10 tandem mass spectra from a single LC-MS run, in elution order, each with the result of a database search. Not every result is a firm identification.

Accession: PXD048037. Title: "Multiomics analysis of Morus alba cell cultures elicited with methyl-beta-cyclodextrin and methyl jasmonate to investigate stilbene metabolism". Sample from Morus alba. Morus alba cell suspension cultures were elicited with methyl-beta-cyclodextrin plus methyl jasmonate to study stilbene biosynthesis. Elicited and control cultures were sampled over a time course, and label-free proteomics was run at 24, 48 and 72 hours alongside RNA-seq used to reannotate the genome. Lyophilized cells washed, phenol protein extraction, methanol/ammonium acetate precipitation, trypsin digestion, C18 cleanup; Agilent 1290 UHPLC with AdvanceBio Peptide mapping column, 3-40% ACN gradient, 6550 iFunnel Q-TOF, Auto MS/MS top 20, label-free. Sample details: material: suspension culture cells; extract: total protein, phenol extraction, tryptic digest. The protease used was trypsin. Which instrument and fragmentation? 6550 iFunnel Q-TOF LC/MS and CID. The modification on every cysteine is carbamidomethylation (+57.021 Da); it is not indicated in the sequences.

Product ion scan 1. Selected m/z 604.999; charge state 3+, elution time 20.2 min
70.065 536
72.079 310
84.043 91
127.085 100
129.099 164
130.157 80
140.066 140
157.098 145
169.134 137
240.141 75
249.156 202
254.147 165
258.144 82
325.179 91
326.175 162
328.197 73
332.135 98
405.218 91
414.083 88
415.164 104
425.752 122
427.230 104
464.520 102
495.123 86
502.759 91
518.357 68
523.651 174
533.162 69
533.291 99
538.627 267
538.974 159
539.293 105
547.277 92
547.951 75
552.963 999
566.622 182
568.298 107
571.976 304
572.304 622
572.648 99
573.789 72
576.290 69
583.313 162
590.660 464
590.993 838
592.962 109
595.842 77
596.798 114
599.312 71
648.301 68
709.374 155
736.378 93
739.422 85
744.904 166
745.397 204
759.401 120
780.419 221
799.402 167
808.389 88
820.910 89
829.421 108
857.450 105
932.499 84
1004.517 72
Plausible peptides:
  VGPAANK[Carbamyl]KPVGGQQYQK (doubtful)
  VGPAANKK[Carbamyl]PVGGQQYQK (doubtful)
The site of the modification is ambiguous.
Peak annotations (best match):
70.065 536 P immonium
72.079 310 V immonium
84.043 91 Q-NH3 immonium
127.085 100 unassigned
129.099 164 a2
130.157 80 unassigned
140.066 140 unassigned
157.098 145 b2
169.134 137 unassigned
240.141 75 unassigned
249.156 202 unassigned
254.147 165 b3
258.144 82 y2-NH3
325.179 91 b4
326.175 162 unassigned
328.197 73 unassigned
332.135 98 unassigned
405.218 91 unassigned
414.083 88 unassigned
415.164 104 unassigned
425.752 122 unassigned
427.230 104 unassigned
464.520 102 unassigned
495.123 86 unassigned
502.759 91 y9++
518.357 68 unassigned
523.651 174 unassigned
533.162 69 unassigned
533.291 99 unassigned
538.627 267 unassigned
538.974 159 unassigned
539.293 105 unassigned
547.277 92 unassigned
547.951 75 unassigned
552.963 999 y15+++
566.622 182 unassigned
568.298 107 unassigned
571.976 304 unassigned
572.304 622 unassigned
572.648 99 unassigned
573.789 72 unassigned
576.290 69 unassigned
583.313 162 unassigned
590.660 464 unassigned
590.993 838 unassigned
592.962 109 unassigned
595.842 77 unassigned
596.798 114 unassigned
599.312 71 parent-NH3+++
648.301 68 unassigned
709.374 155 y12++
736.378 93 y13-NH3++
739.422 85 unassigned
744.904 166 y13++
745.397 204 unassigned
759.401 120 unassigned
780.419 221 y14++
799.402 167 unassigned
808.389 88 y7
820.910 89 unassigned
829.421 108 unassigned
857.450 105 y16++
932.499 84 unassigned
1004.517 72 y9

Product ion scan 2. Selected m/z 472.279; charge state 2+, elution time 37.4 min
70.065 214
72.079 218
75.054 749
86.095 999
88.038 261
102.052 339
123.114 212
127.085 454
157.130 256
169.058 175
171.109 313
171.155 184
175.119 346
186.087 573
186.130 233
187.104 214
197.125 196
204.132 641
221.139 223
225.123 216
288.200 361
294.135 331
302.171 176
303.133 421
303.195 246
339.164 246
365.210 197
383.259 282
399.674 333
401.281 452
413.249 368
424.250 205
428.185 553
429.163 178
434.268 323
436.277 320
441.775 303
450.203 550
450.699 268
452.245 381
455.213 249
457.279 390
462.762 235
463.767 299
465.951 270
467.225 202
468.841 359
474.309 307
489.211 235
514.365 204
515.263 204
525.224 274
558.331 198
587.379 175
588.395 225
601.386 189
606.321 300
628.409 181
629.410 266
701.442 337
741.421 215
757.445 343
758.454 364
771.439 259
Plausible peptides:
  GQENILLR selected as M+1 (fairly confident)
Elemental formula: C40H71N13O13; Matched intensity: 27%; Backbone bonds with an ion: 6 of 7; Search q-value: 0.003; Order not fixed by the main ion series: G1-Q2
Peak annotations:
70.065 214 unassigned
72.079 218 unassigned
75.054 749 unassigned
86.095 999 L/I immonium
88.038 261 unassigned
102.052 339 E immonium
123.114 212 unassigned
127.085 454 unassigned
157.130 256 unassigned
169.058 175 b2-NH3
171.109 313 unassigned
171.155 184 unassigned
175.119 346 y1
186.087 573 b2
186.130 233 unassigned
187.104 214 unassigned
197.125 196 unassigned
204.132 641 unassigned
221.139 223 unassigned
225.123 216 unassigned
288.200 361 y2
294.135 331 unassigned
302.171 176 unassigned
303.133 421 unassigned
303.195 246 unassigned
339.164 246 unassigned
365.210 197 unassigned
383.259 282 unassigned
399.674 333 unassigned
401.281 452 y3
413.249 368 unassigned
424.250 205 unassigned
428.185 553 unassigned
429.163 178 b4
434.268 323 unassigned
436.277 320 unassigned
441.775 303 unassigned
450.203 550 unassigned
450.699 268 unassigned
452.245 381 unassigned
455.213 249 unassigned
457.279 390 unassigned
462.762 235 parent-H2O++
463.767 299 unassigned
465.951 270 unassigned
467.225 202 unassigned
468.841 359 unassigned
474.309 307 unassigned
489.211 235 unassigned
514.365 204 y4
515.263 204 unassigned
525.224 274 b5-NH3
558.331 198 unassigned
587.379 175 unassigned
588.395 225 unassigned
601.386 189 unassigned
606.321 300 unassigned
628.409 181 y5
629.410 266 y5 isotope
701.442 337 unassigned
741.421 215 unassigned
757.445 343 y6
758.454 364 y6 isotope
771.439 259 unassigned

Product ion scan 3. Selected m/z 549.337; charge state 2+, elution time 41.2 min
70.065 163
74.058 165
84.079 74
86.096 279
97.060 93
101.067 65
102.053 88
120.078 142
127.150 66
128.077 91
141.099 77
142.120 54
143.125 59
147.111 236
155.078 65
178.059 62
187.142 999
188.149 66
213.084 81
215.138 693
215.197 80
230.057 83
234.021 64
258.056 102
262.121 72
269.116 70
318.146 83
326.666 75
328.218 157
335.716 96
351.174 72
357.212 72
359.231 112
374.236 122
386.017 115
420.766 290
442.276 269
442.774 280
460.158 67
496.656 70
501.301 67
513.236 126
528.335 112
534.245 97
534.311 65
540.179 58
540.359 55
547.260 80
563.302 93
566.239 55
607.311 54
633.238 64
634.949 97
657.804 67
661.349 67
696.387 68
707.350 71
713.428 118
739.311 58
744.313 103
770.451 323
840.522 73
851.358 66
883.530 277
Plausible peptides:
  TILGPAK[Carbamyl]NIK (fairly confident)
Elemental formula: C49H88N14O14; Matched intensity: 52%; Backbone bonds with an ion: 5 of 9; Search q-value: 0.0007; Order not fixed by the main ion series: T1-I2, P5-K7, N8-I9
Peak annotations:
70.065 163 P immonium
74.058 165 a1
84.079 74 K-NH3 immonium
86.096 279 L/I immonium
97.060 93 unassigned
101.067 65 unassigned
102.053 88 unassigned
120.078 142 unassigned
127.150 66 unassigned
128.077 91 unassigned
141.099 77 unassigned
142.120 54 unassigned
143.125 59 unassigned
147.111 236 y1
155.078 65 unassigned
178.059 62 unassigned
187.142 999 a2
188.149 66 unassigned
213.084 81 unassigned
215.138 693 b2
215.197 80 unassigned
230.057 83 unassigned
234.021 64 unassigned
258.056 102 unassigned
262.121 72 unassigned
269.116 70 unassigned
318.146 83 unassigned
326.666 75 unassigned
328.218 157 b3
335.716 96 unassigned
351.174 72 unassigned
357.212 72 y6++
359.231 112 unassigned
374.236 122 y3
386.017 115 unassigned
420.766 290 unassigned
442.276 269 y8++
442.774 280 y8++ isotope
460.158 67 unassigned
496.656 70 unassigned
501.301 67 unassigned
513.236 126 unassigned
528.335 112 unassigned
534.245 97 unassigned
534.311 65 unassigned
540.179 58 unassigned
540.359 55 unassigned
547.260 80 unassigned
563.302 93 unassigned
566.239 55 unassigned
607.311 54 unassigned
633.238 64 unassigned
634.949 97 unassigned
657.804 67 unassigned
661.349 67 unassigned
696.387 68 y6-NH3
707.350 71 unassigned
713.428 118 y6
739.311 58 unassigned
744.313 103 unassigned
770.451 323 y7
840.522 73 unassigned
851.358 66 unassigned
883.530 277 y8

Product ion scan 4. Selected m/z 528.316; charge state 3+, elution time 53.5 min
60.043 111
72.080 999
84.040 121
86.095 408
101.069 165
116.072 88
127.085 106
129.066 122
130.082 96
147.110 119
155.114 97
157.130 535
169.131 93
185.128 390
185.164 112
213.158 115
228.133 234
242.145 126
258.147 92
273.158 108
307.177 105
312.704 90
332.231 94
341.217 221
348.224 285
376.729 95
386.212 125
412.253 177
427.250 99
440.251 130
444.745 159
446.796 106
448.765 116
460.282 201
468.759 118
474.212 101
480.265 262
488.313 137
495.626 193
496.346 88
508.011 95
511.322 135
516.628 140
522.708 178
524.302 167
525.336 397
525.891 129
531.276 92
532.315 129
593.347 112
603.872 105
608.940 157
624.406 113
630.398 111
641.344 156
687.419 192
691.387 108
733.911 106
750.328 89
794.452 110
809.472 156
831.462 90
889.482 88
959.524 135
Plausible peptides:
  LAVQLVAGGSGVKNVK[Carbamyl] (leaning)
  LAVQLVAGGSGVK[Carbamyl]NVK (doubtful)
The site of the modification is ambiguous.
Peak annotations (best match):
60.043 111 unassigned
72.080 999 V immonium
84.040 121 unassigned
86.095 408 L/I immonium
101.069 165 Q immonium
116.072 88 unassigned
127.085 106 unassigned
129.066 122 unassigned
130.082 96 unassigned
147.110 119 unassigned
155.114 97 unassigned
157.130 535 unassigned
169.131 93 unassigned
185.128 390 b2
185.164 112 unassigned
213.158 115 unassigned
228.133 234 internal-VAG
242.145 126 unassigned
258.147 92 unassigned
273.158 108 unassigned
307.177 105 unassigned
312.704 90 unassigned
332.231 94 unassigned
341.217 221 internal-VQL
348.224 285 unassigned
376.729 95 unassigned
386.212 125 unassigned
412.253 177 b4
427.250 99 unassigned
440.251 130 unassigned
444.745 159 y9++
446.796 106 unassigned
448.765 116 unassigned
460.282 201 unassigned
468.759 118 unassigned
474.212 101 unassigned
480.265 262 y10++
488.313 137 unassigned
495.626 193 unassigned
496.346 88 unassigned
508.011 95 unassigned
511.322 135 unassigned
516.628 140 unassigned
522.708 178 unassigned
524.302 167 unassigned
525.336 397 b5
525.891 129 unassigned
531.276 92 unassigned
532.315 129 unassigned
593.347 112 unassigned
603.872 105 unassigned
608.940 157 unassigned
624.406 113 b6
630.398 111 y5
641.344 156 unassigned
687.419 192 y6
691.387 108 y14-NH3++
733.911 106 unassigned
750.328 89 unassigned
794.452 110 unassigned
809.472 156 b9
831.462 90 y8
889.482 88 unassigned
959.524 135 y10

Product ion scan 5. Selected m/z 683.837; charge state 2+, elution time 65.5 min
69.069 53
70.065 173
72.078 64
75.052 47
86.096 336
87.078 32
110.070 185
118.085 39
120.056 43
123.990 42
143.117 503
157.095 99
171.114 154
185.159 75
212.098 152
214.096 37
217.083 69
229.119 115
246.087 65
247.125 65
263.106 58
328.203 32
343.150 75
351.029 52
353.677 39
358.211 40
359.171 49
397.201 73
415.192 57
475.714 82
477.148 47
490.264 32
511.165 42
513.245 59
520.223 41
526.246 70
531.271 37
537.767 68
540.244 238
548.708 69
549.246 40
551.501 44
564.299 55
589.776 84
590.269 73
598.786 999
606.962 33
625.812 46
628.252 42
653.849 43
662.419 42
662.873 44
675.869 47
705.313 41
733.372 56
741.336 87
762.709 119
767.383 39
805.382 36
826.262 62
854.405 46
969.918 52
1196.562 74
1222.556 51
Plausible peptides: none found

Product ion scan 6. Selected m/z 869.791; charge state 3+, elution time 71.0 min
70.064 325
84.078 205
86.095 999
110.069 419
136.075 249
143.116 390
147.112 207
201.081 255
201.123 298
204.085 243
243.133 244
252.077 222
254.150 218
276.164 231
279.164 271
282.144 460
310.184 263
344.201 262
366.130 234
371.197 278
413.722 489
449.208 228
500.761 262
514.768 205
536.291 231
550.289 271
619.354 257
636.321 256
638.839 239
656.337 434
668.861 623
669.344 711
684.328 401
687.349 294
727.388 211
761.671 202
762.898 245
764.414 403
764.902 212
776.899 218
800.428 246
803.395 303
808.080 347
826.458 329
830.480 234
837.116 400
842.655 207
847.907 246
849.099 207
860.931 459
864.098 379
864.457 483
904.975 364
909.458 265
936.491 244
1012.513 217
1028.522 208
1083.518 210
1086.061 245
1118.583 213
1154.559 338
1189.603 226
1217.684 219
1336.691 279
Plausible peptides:
  VSHLSLYDIAATPGVAADVSHINTR (fairly confident)
Elemental formula: C114H183N33O37; Matched intensity: 35%; Backbone bonds with an ion: 10 of 24; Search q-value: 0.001; Termini: one end was not made by the enzyme; Order not fixed by the main ion series: V1-L4, S5-Y7, D8-I9, A11-T12, P13-V15, A17-D18, S20-N23, T24-R25
Peak annotations:
70.064 325 P immonium
84.078 205 unassigned
86.095 999 L/I immonium
110.069 419 H immonium
136.075 249 Y immonium
143.116 390 unassigned
147.112 207 unassigned
201.081 255 unassigned
201.123 298 unassigned
204.085 243 unassigned
243.133 244 unassigned
252.077 222 unassigned
254.150 218 internal-PGV
276.164 231 y2
279.164 271 unassigned
282.144 460 unassigned
310.184 263 b6-H2O++
344.201 262 unassigned
366.130 234 unassigned
371.197 278 unassigned
413.722 489 y7++
449.208 228 unassigned
500.761 262 unassigned
514.768 205 b9++
536.291 231 unassigned
550.289 271 b10++
619.354 257 b6-H2O
636.321 256 unassigned
638.839 239 unassigned
656.337 434 unassigned
668.861 623 y13++
669.344 711 unassigned
684.328 401 unassigned
687.349 294 unassigned
727.388 211 y6
761.671 202 unassigned
762.898 245 b15++
764.414 403 unassigned
764.902 212 unassigned
776.899 218 unassigned
800.428 246 b7
803.395 303 unassigned
808.080 347 unassigned
826.458 329 y7
830.480 234 unassigned
837.116 400 unassigned
842.655 207 unassigned
847.907 246 unassigned
849.099 207 unassigned
860.931 459 unassigned
864.098 379 parent-NH3+++
864.457 483 unassigned
904.975 364 unassigned
909.458 265 unassigned
936.491 244 unassigned
1012.513 217 y9
1028.522 208 b9
1083.518 210 unassigned
1086.061 245 y21++
1118.583 213 unassigned
1154.559 338 unassigned
1189.603 226 unassigned
1217.684 219 unassigned
1336.691 279 y13

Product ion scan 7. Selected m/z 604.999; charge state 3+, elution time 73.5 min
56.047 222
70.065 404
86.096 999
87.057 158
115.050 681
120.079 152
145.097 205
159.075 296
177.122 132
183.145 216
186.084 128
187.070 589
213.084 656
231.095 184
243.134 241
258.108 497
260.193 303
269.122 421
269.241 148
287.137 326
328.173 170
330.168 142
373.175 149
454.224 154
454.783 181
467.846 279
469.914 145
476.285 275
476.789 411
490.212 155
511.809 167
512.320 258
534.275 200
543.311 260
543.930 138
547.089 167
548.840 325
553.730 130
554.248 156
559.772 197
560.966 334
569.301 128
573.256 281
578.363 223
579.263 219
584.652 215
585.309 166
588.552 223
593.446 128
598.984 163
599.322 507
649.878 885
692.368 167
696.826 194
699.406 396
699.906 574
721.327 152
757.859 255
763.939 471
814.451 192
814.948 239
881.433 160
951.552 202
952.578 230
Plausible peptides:
  [Carbamyl]-AATEVSDGPVLSLINKR (doubtful)
Peak annotations:
56.047 222 unassigned
70.065 404 P immonium
86.096 999 L/I immonium
87.057 158 unassigned
115.050 681 b1
120.079 152 unassigned
145.097 205 unassigned
159.075 296 unassigned
177.122 132 unassigned
183.145 216 unassigned
186.084 128 b2
187.070 589 unassigned
213.084 656 unassigned
231.095 184 unassigned
243.134 241 unassigned
258.108 497 unassigned
260.193 303 unassigned
269.122 421 b3-H2O
269.241 148 unassigned
287.137 326 b3
328.173 170 unassigned
330.168 142 internal-TEV
373.175 149 unassigned
454.224 154 unassigned
454.783 181 unassigned
467.846 279 unassigned
469.914 145 unassigned
476.285 275 unassigned
476.789 411 unassigned
490.212 155 unassigned
511.809 167 unassigned
512.320 258 unassigned
534.275 200 unassigned
543.311 260 unassigned
543.930 138 unassigned
547.089 167 unassigned
548.840 325 y10++
553.730 130 unassigned
554.248 156 unassigned
559.772 197 unassigned
560.966 334 unassigned
569.301 128 unassigned
573.256 281 unassigned
578.363 223 unassigned
579.263 219 unassigned
584.652 215 unassigned
585.309 166 unassigned
588.552 223 unassigned
593.446 128 unassigned
598.984 163 parent-H2O+++
599.322 507 parent-NH3+++
649.878 885 y12++
692.368 167 unassigned
696.826 194 unassigned
699.406 396 y13++
699.906 574 y13++ isotope
721.327 152 unassigned
757.859 255 unassigned
763.939 471 y14++
814.451 192 y15++
814.948 239 y15++ isotope
881.433 160 unassigned
951.552 202 unassigned
952.578 230 unassigned

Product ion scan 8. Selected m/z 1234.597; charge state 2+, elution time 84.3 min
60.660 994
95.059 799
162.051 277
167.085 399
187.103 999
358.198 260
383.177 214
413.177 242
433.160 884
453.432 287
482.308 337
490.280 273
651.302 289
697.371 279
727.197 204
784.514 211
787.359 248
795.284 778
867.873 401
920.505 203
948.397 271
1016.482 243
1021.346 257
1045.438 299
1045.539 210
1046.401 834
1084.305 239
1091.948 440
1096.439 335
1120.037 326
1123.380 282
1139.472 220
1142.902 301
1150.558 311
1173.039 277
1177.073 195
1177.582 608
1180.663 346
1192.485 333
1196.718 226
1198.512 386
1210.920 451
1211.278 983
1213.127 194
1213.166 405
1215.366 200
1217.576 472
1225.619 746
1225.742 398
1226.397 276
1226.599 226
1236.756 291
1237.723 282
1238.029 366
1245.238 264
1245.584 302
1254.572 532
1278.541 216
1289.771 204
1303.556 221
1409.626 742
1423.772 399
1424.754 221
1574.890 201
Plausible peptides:
  DVFGTMGLSDQDIVALSGGHTLGR with a sodium ion in place of a proton (+21.982 Da) (unlocalised) (tentative)
Peak annotations:
60.660 994 unassigned
95.059 799 unassigned
162.051 277 unassigned
167.085 399 unassigned
187.103 999 unassigned
358.198 260 unassigned
383.177 214 unassigned
413.177 242 unassigned
433.160 884 unassigned
453.432 287 unassigned
482.308 337 unassigned
490.280 273 unassigned
651.302 289 unassigned
697.371 279 y7
727.197 204 unassigned
784.514 211 unassigned
787.359 248 unassigned
795.284 778 unassigned
867.873 401 unassigned
920.505 203 unassigned
948.397 271 unassigned
1016.482 243 unassigned
1021.346 257 unassigned
1045.438 299 b10
1045.539 210 unassigned
1046.401 834 unassigned
1084.305 239 unassigned
1091.948 440 unassigned
1096.439 335 unassigned
1120.037 326 unassigned
1123.380 282 unassigned
1139.472 220 unassigned
1142.902 301 unassigned
1150.558 311 unassigned
1173.039 277 unassigned
1177.073 195 unassigned
1177.582 608 unassigned
1180.663 346 y12
1192.485 333 unassigned
1196.718 226 unassigned
1198.512 386 unassigned
1210.920 451 unassigned
1211.278 983 unassigned
1213.127 194 unassigned
1213.166 405 unassigned
1215.366 200 unassigned
1217.576 472 unassigned
1225.619 746 unassigned
1225.742 398 unassigned
1226.397 276 unassigned
1226.599 226 unassigned
1236.756 291 unassigned
1237.723 282 unassigned
1238.029 366 unassigned
1245.238 264 unassigned
1245.584 302 unassigned
1254.572 532 unassigned
1278.541 216 unassigned
1289.771 204 unassigned
1303.556 221 unassigned
1409.626 742 unassigned
1423.772 399 y14
1424.754 221 unassigned
1574.890 201 unassigned

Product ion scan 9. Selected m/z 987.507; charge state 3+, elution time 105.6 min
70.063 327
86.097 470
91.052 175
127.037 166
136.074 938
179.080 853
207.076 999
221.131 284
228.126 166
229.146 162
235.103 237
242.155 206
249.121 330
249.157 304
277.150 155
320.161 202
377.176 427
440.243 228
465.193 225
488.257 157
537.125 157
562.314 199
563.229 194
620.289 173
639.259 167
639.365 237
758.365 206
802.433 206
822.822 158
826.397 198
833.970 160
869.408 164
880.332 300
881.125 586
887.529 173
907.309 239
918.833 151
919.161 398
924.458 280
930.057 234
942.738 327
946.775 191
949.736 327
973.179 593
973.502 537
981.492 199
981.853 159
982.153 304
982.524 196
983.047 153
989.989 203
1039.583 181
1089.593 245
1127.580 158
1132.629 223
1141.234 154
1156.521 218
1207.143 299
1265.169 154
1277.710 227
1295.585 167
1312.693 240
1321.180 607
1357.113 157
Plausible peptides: no peptide assigned

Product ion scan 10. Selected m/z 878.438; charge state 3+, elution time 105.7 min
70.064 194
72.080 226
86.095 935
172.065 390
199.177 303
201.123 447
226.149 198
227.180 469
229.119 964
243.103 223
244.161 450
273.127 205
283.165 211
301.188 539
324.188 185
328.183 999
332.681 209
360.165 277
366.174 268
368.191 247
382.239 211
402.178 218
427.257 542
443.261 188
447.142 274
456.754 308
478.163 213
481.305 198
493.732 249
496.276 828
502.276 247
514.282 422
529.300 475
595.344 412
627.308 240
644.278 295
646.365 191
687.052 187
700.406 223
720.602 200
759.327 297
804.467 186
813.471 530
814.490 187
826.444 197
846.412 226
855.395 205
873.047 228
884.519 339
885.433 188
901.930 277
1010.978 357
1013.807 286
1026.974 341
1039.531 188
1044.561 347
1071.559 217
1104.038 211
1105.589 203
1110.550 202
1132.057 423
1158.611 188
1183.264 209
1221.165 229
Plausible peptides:
  DLVVSVMSAMGEEQICALK[Carbamyl]DIGPK (fairly confident)
Elemental formula: C111H189N29O38S3; Matched intensity: 49%; Backbone bonds with an ion: 13 of 23; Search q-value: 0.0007; Order not fixed by the main ion series: D1-L2, M7-S8, A9-I15, D20-I21, P23-K24
Peak annotations:
70.064 194 P immonium
72.080 226 V immonium
86.095 935 L/I immonium
172.065 390 unassigned
199.177 303 unassigned
201.123 447 a2
226.149 198 unassigned
227.180 469 unassigned
229.119 964 b2
243.103 223 unassigned
244.161 450 y2
273.127 205 unassigned
283.165 211 unassigned
301.188 539 y3
324.188 185 unassigned
328.183 999 b3
332.681 209 unassigned
360.165 277 unassigned
366.174 268 unassigned
368.191 247 unassigned
382.239 211 unassigned
402.178 218 internal-QIC
427.257 542 b4
443.261 188 unassigned
447.142 274 unassigned
456.754 308 unassigned
478.163 213 unassigned
481.305 198 unassigned
493.732 249 unassigned
496.276 828 b5-H2O
502.276 247 unassigned
514.282 422 b5
529.300 475 y5
595.344 412 b6-H2O
627.308 240 unassigned
644.278 295 unassigned
646.365 191 unassigned
687.052 187 unassigned
700.406 223 y6
720.602 200 unassigned
759.327 297 unassigned
804.467 186 unassigned
813.471 530 y7
814.490 187 unassigned
826.444 197 unassigned
846.412 226 unassigned
855.395 205 unassigned
873.047 228 unassigned
884.519 339 y8
885.433 188 unassigned
901.930 277 y16++
1010.978 357 y18++
1013.807 286 unassigned
1026.974 341 unassigned
1039.531 188 unassigned
1044.561 347 y9
1071.559 217 unassigned
1104.038 211 y20++
1105.589 203 unassigned
1110.550 202 unassigned
1132.057 423 unassigned
1158.611 188 unassigned
1183.264 209 unassigned
1221.165 229 unassigned